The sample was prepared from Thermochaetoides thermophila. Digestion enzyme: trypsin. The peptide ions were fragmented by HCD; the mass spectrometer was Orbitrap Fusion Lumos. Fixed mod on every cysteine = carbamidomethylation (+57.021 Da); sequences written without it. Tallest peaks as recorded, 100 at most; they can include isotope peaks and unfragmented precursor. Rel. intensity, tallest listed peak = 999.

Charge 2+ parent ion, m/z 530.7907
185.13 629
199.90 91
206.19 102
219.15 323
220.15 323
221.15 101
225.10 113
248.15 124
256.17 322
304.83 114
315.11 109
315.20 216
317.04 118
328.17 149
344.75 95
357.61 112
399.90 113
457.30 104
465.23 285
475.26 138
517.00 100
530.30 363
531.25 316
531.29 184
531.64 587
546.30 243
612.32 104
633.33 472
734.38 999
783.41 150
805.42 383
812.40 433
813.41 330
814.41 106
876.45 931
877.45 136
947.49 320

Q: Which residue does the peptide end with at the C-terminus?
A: That is arginine (R).

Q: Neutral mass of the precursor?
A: The m/z less the proton mass (1.00728), all multiplied by 2, is 1059.567 Da.

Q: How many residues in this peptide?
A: It contains 12 residues.

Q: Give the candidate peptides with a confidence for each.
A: IAAATSASAAAR - 99%

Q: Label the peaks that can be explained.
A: [(185.13, "b2"), (256.17, "b3"), (475.26, "y5"), (546.30, "y6"), (633.33, "y7"), (734.38, "y8"), (805.42, "y9"), (876.45, "y10"), (877.45, "y10 isotope"), (947.49, "y11")]

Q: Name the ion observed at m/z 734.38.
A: The ion y8 gives the peak at m/z 734.38; it corresponds to the last 8 residues (TSASAAAR), charge 1+.

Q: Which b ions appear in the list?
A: b2 and b3.

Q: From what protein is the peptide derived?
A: SPX domain-containing protein (CTHT_0008280, G0S006, Chaetomium thermophilum), residues 586 to 597.

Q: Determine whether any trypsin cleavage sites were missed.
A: None.